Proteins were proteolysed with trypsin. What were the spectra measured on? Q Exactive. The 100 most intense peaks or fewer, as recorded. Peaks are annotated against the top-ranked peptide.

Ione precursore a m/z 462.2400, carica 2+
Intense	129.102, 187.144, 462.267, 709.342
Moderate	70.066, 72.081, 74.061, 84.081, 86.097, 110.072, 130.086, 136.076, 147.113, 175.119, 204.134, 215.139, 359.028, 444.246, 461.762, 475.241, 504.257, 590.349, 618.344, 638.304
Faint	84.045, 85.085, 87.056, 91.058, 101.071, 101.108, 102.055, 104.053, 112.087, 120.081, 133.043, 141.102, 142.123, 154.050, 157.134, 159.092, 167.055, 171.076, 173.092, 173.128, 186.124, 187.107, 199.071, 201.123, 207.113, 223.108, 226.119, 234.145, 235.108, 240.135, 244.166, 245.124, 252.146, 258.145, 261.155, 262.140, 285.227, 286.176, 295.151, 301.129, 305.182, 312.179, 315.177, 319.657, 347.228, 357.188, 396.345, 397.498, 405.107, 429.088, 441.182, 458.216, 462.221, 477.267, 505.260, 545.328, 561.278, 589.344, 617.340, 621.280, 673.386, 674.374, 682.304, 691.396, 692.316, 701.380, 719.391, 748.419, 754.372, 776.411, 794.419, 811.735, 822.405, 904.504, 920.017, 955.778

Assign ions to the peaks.
| m/z | ion |
|---|---|
| 74.061 | a1 |
| 86.097 | imm L/I |
| 110.072 | imm H |
| 112.087 | imm R-NH3 |
| 136.076 | imm Y |
| 175.119 | y1 |
| 187.144 | a2 |
| 207.113 | AY-CO internal |
| 215.139 | b2 |
| 235.108 | AY internal |
| 286.176 | b3 |
| 295.151 | y2-NH3 |
| 301.129 | YH internal |
| 312.179 | y2 |
| 319.657 | y4²⁺ |
| 458.216 | y3-NH3 |
| 475.241 | y3 |
| 621.280 | y4-NH3 |
| 638.304 | y4 |
| 692.316 | y5-NH3 |
| 709.342 | y5 |

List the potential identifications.
TLAYYHR, secure, 99%